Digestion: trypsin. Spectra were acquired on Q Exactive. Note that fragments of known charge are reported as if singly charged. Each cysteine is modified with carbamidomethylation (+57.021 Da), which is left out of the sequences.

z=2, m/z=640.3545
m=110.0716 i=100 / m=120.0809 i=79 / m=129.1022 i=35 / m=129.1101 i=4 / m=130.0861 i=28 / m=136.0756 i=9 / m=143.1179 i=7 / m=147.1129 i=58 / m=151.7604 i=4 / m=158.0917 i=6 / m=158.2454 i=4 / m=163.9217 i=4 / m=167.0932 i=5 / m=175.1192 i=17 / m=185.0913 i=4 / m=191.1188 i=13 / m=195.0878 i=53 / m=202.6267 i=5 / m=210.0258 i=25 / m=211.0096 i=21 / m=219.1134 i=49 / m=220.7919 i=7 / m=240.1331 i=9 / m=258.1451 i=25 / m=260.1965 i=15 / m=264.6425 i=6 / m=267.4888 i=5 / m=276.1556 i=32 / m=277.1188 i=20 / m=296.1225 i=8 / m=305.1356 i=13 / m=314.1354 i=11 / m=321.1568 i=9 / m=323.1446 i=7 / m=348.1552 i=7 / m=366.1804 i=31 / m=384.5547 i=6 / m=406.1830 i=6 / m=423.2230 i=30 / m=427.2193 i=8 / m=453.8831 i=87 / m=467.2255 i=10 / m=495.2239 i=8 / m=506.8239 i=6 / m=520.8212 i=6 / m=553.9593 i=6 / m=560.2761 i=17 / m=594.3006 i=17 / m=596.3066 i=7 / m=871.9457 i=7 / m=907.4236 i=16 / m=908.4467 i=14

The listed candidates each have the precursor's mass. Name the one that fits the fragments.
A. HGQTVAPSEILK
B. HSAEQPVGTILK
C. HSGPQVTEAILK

A fits best. Ion matches (b and y): 6 for A, 3 for B and 3 for C.

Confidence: 0.99
Ion assignments: 110.07 is imm H | 129.10 is y1-H2O | 130.09 is y1-NH3 | 147.11 is y1 | 167.09 is a2 | 195.09 is b2 | 260.20 is y2 | 296.12 is internal-PSE-H2O | 305.14 is b3-H2O | 314.14 is internal-PSE | 323.14 is b3 | 406.18 is b4-H2O | 427.22 is internal-PSEI | 594.30 is b6 | 907.42 is b9